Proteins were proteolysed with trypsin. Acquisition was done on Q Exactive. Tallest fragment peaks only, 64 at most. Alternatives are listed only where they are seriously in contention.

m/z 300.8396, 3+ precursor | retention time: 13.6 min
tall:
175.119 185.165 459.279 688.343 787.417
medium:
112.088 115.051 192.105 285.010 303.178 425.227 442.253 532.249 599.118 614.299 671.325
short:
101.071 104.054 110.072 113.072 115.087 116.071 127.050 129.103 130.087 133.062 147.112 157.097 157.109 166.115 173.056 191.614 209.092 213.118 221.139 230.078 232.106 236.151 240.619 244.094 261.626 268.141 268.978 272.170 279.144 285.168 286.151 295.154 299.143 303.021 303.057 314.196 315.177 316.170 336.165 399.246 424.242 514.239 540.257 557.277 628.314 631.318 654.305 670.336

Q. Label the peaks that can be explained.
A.
- 175.119: y1
- 166.115: y2++
- 459.279: y3
- 631.318: y5
- 316.170: y5++
- 688.343: y6
- 787.417: y7
- 157.109: y1-H2O
- 314.196: y2-NH3
- 442.253: y3-NH3
- 557.277: y4-NH3
- 279.144: y4-NH3++
- 614.299: y5-NH3
- 670.336: y6-H2O
- 671.325: y6-NH3
- 336.165: y6-NH3++
- 185.165: a2
- 115.051: internal GG
- 129.103: internal VG-CO
- 157.097: internal VG
- 173.056: internal GD
- 230.078: internal GGD
- 244.094: internal DQ
- 285.168: internal QR
- 101.071: imm. Q
- 112.088: imm. R-NH3

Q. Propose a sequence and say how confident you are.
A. LVGGDQRR (prob. 99%)

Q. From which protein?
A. Peptidase Do (HMPREF9195_00535, A0AA87NSB3, Treponema medium), residues 167 to 174.

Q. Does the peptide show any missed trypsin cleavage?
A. After R7; 1 in total.

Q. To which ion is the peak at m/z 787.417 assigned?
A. That's y7 at m/z 787.417, in other words the last 7 residues (VGGDQRR), charge 1+.

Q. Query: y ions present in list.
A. y1, y2, y3, y5, y6 and y7.